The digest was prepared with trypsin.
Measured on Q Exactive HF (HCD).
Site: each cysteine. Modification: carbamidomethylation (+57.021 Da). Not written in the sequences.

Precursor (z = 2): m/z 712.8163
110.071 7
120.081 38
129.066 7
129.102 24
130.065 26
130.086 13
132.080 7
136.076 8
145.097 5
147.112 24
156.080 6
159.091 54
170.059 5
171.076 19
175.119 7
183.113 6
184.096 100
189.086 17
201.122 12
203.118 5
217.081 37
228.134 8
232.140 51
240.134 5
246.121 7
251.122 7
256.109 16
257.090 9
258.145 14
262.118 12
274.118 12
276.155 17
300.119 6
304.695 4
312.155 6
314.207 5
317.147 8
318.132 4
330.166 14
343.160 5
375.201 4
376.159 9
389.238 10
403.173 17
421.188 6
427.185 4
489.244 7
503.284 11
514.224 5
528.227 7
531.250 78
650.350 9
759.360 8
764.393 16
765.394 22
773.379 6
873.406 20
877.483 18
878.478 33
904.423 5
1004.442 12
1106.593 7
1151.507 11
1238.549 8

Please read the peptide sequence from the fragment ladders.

The neutral mass of the precursor (m/z 712.8163, 2+) is 1423.618 Da.

We read the y series from the C-terminus, starting from water plus a proton (19.018):
y1 175.119: +156.101 = R
y2 232.140: +57.021 = G
y(n) 531.250: +299.110 = an unread stretch
y(n) 759.360: +228.110 = maybe D + L/I, or E + V, or M + P; order not shown
y(n) 873.406: +114.046 = N
y(n) 1004.442: +131.036 = M
y(n) 1151.507: +147.065 = F
y(n) 1238.549: +87.042 = S
MH+ - last y ion: 186.08 = W

b series | from N-terminus | start H+ (1.007):
b2 274.118: +273.111 = maybe C(+57.02) + L/I, or S + W; order not shown
b3 421.188: +147.070 = F

That gives WSFMN[228.110][299.110]GR; these steps do not settle the rest.

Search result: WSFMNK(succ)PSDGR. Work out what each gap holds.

228.110: K(succ), 228.111 by calculation
299.110: PSD, 299.112 by calculation
Whole peptide: calculated 1423.619 Da, measured 1423.618.

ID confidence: 99%
Peak assignments:
ion	m/z
Imm-F	120.081
Imm-W	159.091
y1+	175.119
y2+	232.140
a2+	246.121
b2-H2O+	256.109
b2+	274.118
int(PSD)	300.119
b3-H2O+	403.173
b3+	421.188
y5-NH3+	514.224
int(K(succ)PSD)	528.227
y5+	531.250
y6+	759.360
y7+	873.406
y8+	1004.442
y9+	1151.507
y10+	1238.549